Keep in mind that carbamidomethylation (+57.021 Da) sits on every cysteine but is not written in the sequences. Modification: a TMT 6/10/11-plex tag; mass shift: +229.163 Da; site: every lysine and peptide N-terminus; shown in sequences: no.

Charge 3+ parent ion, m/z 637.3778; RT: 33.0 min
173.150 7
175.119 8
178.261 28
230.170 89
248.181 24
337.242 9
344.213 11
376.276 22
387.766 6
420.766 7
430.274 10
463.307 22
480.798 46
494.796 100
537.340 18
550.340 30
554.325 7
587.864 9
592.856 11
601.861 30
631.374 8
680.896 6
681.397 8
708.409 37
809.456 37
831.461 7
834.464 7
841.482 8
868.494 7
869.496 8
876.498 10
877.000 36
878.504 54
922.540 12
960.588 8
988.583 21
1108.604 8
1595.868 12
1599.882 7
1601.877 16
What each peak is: {"230.170": "whole tag", "344.213": "b1", "376.276": "y1", "430.274": "b4++", "463.307": "y2", "494.796": "b5++", "550.340": "y3", "592.856": "b7-H2O++", "601.861": "b7++", "631.374": "p-H2O+++", "680.896": "b9++", "681.397": "b9++ isotope", "708.409": "y5", "809.456": "y6", "922.540": "y7", "960.588": "a5", "988.583": "b5", "1108.604": "y9"}
Sequence: NKTGEITASSSK
Match probability: 99%
PTMs: only the fixed ones
Formula: C73[13C]12H147N18[15N]3O27
Precursor mass error: +1.4 ppm
Intensity explained: 58%

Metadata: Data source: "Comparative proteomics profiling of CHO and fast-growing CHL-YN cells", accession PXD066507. The sample was obtained from Cricetulus griseus. Experimental condition: tmt channels: CHO-K1-IgG cells, CHL-YN-IgG cells, lung tissue (triplicates); fraction: 12. Protein digestion was performed with trypsin. MS2 spectra: HCD, acquired on Orbitrap Fusion Lumos.